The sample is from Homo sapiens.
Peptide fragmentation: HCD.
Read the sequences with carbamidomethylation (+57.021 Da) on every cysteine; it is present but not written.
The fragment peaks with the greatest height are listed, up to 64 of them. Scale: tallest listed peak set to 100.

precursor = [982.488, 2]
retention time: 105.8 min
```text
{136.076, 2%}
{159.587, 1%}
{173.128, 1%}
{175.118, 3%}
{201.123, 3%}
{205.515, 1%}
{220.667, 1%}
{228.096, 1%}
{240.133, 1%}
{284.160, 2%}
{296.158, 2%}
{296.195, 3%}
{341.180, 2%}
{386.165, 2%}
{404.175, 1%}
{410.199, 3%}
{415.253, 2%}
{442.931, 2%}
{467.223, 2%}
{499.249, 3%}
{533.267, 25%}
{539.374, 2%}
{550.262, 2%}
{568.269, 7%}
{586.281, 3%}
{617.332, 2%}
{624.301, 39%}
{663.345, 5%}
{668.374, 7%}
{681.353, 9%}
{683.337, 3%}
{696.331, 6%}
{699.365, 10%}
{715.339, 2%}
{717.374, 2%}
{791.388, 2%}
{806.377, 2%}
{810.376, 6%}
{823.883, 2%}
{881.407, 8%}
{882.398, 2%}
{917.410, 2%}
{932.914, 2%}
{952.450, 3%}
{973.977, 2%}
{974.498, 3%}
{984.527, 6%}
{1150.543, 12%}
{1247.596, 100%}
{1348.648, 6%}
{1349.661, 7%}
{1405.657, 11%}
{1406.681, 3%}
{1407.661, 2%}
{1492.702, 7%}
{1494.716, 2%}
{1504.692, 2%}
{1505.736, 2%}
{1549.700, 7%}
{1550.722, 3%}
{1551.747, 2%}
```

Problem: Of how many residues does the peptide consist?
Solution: Residue count: 20.

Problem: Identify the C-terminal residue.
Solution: Arginine (R)

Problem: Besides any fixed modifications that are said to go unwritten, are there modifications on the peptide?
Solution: No modification to report.

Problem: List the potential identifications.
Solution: LSLTGSGTPPTAANYPSSSR
P(correct): 99%

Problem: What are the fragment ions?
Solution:
136.076	immonium Y
173.128	a2
175.118	y1
201.123	b2
296.158	int(TPP)
296.195	b3-H2O
341.180	int(PTAA)
415.253	b4
533.267	y5
624.301	y12 2+
696.331	y6
699.365	b8-H2O
717.374	b8
810.376	y7
881.407	y8
952.450	y9
973.977	p-NH3 2+
1150.543	y11
1247.596	y12
1348.648	y13
1349.661	y13 13C
1405.657	y14
1492.702	y15
1549.700	y16

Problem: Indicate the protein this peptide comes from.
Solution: Serine/arginine repetitive matrix protein 2 (SRRM2, Q9UQ35), residues 2309 to 2328.